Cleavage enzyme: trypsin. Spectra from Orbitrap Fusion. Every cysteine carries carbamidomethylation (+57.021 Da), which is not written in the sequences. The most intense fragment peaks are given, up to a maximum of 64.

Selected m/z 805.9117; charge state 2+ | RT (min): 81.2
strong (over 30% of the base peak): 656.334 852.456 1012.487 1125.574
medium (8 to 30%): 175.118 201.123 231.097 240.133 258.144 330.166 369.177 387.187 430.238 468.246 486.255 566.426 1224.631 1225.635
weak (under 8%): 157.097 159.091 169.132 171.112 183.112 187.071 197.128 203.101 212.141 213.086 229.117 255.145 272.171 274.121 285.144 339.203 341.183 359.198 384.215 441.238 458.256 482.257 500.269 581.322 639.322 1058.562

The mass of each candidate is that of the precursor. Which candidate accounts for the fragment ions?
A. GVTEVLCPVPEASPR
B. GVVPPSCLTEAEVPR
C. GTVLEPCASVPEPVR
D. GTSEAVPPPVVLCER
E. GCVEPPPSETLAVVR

GVTEVLCPVPEASPR, listed as A. b and y ions matched in the spectrum: 12 for A, 3 for B, 3 for C, 1 for D and 1 for E.

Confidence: 99%
Annotation: 175.118 is y1, 272.171 is y2, 430.238 is y4, 656.334 is y6, 852.456 is y8, 1012.487 is y9, 1125.574 is y10, 1224.631 is y11, 157.097 is b2, 258.144 is b3, 387.187 is b4, 486.255 is b5, 255.145 is y2-NH3, 240.133 is b3-H2O, 369.177 is b4-H2O, 468.246 is b5-H2O, 169.132 is int(PV-CO), 183.112 is int(VT-H2O), 197.128 is int(PV), 201.123 is int(VT), 203.101 is int(TE-CO), 213.086 is int(TE-H2O), 229.117 is int(EV), 231.097 is int(TE), 274.121 is int(LC), 330.166 is int(VTE)